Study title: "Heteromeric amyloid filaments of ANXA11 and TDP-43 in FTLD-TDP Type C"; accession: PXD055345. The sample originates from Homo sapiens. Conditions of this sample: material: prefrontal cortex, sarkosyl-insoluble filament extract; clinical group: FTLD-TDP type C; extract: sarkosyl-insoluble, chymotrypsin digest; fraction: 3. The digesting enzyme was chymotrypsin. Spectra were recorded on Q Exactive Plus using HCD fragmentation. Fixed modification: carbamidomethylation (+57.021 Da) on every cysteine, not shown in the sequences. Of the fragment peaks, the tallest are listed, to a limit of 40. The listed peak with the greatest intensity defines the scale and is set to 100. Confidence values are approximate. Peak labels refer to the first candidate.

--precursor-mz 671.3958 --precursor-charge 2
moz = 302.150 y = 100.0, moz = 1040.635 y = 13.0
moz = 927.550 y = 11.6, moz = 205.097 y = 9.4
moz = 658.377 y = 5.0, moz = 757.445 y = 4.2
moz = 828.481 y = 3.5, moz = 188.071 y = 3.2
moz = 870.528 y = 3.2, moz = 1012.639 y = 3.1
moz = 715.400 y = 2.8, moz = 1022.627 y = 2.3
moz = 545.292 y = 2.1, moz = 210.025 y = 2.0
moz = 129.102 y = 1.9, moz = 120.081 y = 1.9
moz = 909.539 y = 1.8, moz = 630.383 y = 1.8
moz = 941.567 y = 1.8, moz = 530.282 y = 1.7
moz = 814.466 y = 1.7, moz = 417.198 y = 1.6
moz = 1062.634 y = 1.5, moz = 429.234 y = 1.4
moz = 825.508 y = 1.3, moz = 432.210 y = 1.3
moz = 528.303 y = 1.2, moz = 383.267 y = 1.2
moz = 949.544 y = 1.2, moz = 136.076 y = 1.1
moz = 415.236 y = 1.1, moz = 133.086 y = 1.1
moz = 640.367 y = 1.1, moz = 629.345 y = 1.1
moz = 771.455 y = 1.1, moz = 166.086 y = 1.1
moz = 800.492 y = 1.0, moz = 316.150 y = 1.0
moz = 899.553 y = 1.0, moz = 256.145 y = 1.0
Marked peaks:
ion	m/z
y1+	205.097
y2+	302.150
internal SDL	316.150
internal IVLG	383.267
y3+	415.236
internal TSDL	417.198
internal SDLI	429.234
b4+	432.210
b5+	545.292
a6+	630.383
b6-H2O+	640.367
b6+	658.377
b7+	757.445
b8+	870.528
a9+	899.553
b9-H2O+	909.539
b9+	927.550
a10+	1012.639
b10-H2O+	1022.627
b10+	1040.635
Assignment: KTSDLIVLGLPW (99%)
Modifications: none | Calculated monoisotopic mass: 1340.7704 Da | Mass error: +5.0 ppm | Backbone bonds with an ion: 8 of 11 | Protein: TAR DNA-binding protein 43 (TARDBP, Q13148) | Species: Homo sapiens | Neutral mass: 1340.777 Da | Peptide ends: one end was not made by the enzyme | Stretches of unproven order: K1-D4